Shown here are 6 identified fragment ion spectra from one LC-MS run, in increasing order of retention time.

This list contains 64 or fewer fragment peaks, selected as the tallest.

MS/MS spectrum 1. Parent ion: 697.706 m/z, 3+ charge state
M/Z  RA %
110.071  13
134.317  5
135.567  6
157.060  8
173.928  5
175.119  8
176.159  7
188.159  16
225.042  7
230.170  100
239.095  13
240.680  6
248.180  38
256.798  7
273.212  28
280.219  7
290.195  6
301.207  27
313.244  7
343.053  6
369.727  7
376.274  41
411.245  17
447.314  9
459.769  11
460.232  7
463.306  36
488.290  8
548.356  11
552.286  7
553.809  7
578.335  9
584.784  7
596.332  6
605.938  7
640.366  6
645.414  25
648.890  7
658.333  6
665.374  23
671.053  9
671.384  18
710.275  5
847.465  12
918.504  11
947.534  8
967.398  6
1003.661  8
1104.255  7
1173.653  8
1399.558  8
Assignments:
230.170	cleaved tag
376.274	y1
273.212	a1
301.207	b1
645.414	y4
411.245	b6-H3PO4^2
548.356	y3
459.769	b7-H3PO4^2
447.314	y2
947.534	y8
369.727	b5^2
460.232	b6^2
ID: [+229.1629]-APPSRT[+79.9663]PQSGSAPTAK[+229.1629] (95%); or [+229.1629]-APPS[+79.9663]RTPQSGSAPTAK[+229.1629] (5%)
Positional isomers that this scan does not fully resolve.
Elemental formula: C81[13C]8H150N23[15N]2O30P | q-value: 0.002 | Protein's organism: Homo sapiens | Neutral mass: 2090.096 Da

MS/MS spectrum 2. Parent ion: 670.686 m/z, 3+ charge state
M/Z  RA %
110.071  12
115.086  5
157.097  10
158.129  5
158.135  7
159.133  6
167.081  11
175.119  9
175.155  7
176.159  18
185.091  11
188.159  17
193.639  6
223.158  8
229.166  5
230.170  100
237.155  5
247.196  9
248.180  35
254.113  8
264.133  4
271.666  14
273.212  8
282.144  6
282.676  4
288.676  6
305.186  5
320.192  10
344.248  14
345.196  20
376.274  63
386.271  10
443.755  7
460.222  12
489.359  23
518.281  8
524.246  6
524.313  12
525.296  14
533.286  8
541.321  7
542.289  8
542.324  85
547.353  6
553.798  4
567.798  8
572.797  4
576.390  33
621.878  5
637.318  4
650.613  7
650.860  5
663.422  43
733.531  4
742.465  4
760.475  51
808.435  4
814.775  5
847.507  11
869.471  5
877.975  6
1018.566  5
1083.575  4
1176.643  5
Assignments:
230.170	cleaved tag
542.324	b3-H3PO4
376.274	y1
760.475	y5
663.422	y4
576.390	y3
489.359	y2
271.666	b3-H3PO4^2
167.081	internal PS-H2O
847.507	y6
185.091	internal PS
386.271	b1
320.192	b4-H3PO4^2
157.097	internal PS-CO
533.286	b9-H3PO4^2
282.144	internal PPS
193.639	b1^2
524.246	internal PPSAGN
1018.566	y8
1176.643	y10
237.155	b2^2
742.465	y5-H2O
264.133	internal PPS-H2O
ID: [+229.1629]-RSS[+79.9663]PPSAGNSPSSLK[+229.1629] (95%); or [+229.1629]-RS[+79.9663]SPPSAGNSPSSLK[+229.1629] (5%)
Positional isomers that this scan does not fully resolve.
Elemental formula: C76[13C]8H143N22[15N]2O30P | Protein's organism: Homo sapiens | Neutral mass: 2009.036 Da

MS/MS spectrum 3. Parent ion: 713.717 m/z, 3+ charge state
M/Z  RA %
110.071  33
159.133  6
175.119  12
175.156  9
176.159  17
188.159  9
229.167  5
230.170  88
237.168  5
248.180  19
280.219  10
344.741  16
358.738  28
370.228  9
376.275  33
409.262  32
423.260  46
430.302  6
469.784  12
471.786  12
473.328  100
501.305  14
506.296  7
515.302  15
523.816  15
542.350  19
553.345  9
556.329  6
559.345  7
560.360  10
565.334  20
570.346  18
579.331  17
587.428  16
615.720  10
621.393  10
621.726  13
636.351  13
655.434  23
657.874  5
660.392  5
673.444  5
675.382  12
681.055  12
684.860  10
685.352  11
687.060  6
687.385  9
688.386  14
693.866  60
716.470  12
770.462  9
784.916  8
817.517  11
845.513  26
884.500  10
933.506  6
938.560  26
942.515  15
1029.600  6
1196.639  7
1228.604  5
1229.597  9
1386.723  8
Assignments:
473.328	y2
230.170	cleaved tag
693.866	b8^2
423.260	b3^2
376.275	y1
358.738	b2^2
845.513	b3
655.434	y4-H3PO4
542.350	y3-H3PO4
579.331	b6^2
587.428	b1
515.302	b5^2
636.351	b7^2
471.786	b4^2
681.055	precursor-H3PO4^3
716.470	b2
685.352	b8-NH3^2
817.517	a3
884.500	y6-H3PO4
684.860	b8-H2O^2
770.462	y5-H3PO4
1386.723	b8
784.916	b10-H3PO4^2
506.296	b5-H2O^2
1196.639	y9-H3PO4
1029.600	b5
237.168	y2^2
ID: [+229.1629]-K[+229.1629]EEPSQNDIS[+79.9663]PK[+229.1629] (99%)
Elemental formula: C81[13C]12H155N19[15N]3O32P | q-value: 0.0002 | Protein's organism: Homo sapiens | Neutral mass: 2138.129 Da

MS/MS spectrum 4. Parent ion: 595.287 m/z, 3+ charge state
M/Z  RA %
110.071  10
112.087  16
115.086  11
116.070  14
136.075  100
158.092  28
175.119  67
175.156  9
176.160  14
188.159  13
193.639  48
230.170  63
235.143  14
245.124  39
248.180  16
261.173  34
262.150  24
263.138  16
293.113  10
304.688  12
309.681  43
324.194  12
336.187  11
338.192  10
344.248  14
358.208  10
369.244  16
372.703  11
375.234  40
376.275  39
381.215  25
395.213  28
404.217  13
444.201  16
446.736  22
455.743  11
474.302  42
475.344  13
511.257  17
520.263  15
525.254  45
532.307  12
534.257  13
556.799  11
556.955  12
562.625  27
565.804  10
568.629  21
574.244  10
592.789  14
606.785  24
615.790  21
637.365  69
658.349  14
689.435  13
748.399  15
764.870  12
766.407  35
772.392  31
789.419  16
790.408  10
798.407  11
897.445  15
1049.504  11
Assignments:
136.075	imm. Y
637.365	y5
175.119	y1
230.170	cleaved tag
193.639	b1^2
525.254	b7-H3PO4^2
309.681	b3-H3PO4^2
474.302	y4
375.234	y3
245.124	y2-NH3
766.407	y6
395.213	b5-H3PO4^2
158.092	y1-NH3
562.625	precursor-H3PO4^3
262.150	y2
606.785	b8-H3PO4^2
444.201	b5^2
263.138	internal YV
789.419	b5-H3PO4
112.087	imm. R-NH3
748.399	y6-H2O
897.445	y7
235.143	internal YV-CO
532.307	b2-NH3
1049.504	b7-H3PO4
574.244	b7^2
293.113	internal EY
358.208	y3-NH3
338.192	b4-H3PO4^2
ID: [+229.1629]-RYS[+79.9663]GNMEYVISR (99%)
Elemental formula: C71[13C]4H120N20[15N]O25PS | Protein's organism: Homo sapiens | Neutral mass: 1782.839 Da

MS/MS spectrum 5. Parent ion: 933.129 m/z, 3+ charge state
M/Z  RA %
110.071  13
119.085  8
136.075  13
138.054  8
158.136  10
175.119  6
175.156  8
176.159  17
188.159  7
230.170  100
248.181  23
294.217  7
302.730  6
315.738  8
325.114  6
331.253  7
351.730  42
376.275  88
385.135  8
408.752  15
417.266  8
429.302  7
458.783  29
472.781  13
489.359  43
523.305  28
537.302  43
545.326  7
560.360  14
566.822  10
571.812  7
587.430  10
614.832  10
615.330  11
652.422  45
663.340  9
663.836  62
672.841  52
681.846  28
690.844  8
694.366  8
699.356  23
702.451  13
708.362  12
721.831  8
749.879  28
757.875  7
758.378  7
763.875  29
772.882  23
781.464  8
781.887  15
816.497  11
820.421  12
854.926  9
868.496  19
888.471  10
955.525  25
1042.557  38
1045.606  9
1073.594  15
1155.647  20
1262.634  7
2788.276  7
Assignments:
230.170	cleaved tag
376.275	y1
672.841	b8-H3PO4^2
652.422	y3
489.359	y2
537.302	b5^2
351.730	b2^2
1042.557	y7
955.525	y6
772.882	b10-H3PO4^2
1155.647	y8
868.496	y5
1073.594	b5
408.752	b3^2
136.075	imm. Y
472.781	b4^2
702.451	b2
708.362	b9-H3PO4^2
816.497	b3
615.330	b7-H3PO4^2
587.430	b1
1045.606	a5
781.464	y4
721.831	b8^2
294.217	b1^2
571.812	b6-H3PO4^2
ID: [+229.1629]-K[+229.1629]DNQES[+79.9663]SDAELSSSEYIK[+229.1629] (90%); or [+229.1629]-K[+229.1629]DNQESS[+79.9663]DAELSSSEYIK[+229.1629] (10%)
Positional isomers that this scan does not fully resolve.
Elemental formula: C107[13C]12H193N25[15N]3O46P | Protein's organism: Homo sapiens | Neutral mass: 2796.365 Da

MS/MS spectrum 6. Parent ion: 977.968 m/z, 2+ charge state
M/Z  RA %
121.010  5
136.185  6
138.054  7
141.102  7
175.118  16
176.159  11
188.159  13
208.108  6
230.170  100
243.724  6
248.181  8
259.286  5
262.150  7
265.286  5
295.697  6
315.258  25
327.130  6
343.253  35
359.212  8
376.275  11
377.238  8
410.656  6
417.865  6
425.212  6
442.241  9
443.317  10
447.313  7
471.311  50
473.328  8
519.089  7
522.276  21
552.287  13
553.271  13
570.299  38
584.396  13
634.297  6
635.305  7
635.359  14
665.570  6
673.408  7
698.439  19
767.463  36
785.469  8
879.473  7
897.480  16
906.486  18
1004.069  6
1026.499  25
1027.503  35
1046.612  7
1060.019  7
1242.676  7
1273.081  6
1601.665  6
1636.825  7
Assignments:
230.170	cleaved tag
471.311	b2
570.299	y5-CH4SO
767.463	b5-H3PO4
343.253	b1
1026.499	y9-CH4SO
315.258	a1
698.439	b4
175.118	y1
584.396	b3
443.317	a2
442.241	y4-CH4SO
262.150	y2
634.297	y5
ID: [+229.1629]-LQINS[+79.9663]PPFDQPM[+15.9949]SR (98%)
Elemental formula: C79[13C]4H133N21[15N]O28PS | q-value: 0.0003 | Protein's organism: Homo sapiens | Neutral mass: 1953.921 Da

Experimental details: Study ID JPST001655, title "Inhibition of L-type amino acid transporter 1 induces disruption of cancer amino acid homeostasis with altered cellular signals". The specimen is from Homo sapiens. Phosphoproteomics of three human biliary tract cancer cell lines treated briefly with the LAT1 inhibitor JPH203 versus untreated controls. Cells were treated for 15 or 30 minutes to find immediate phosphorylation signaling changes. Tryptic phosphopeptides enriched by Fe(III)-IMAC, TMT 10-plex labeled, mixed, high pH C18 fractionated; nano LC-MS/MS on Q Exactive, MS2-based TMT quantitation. Proteolysis was carried out with trypsin. Analysis was carried out on Q Exactive.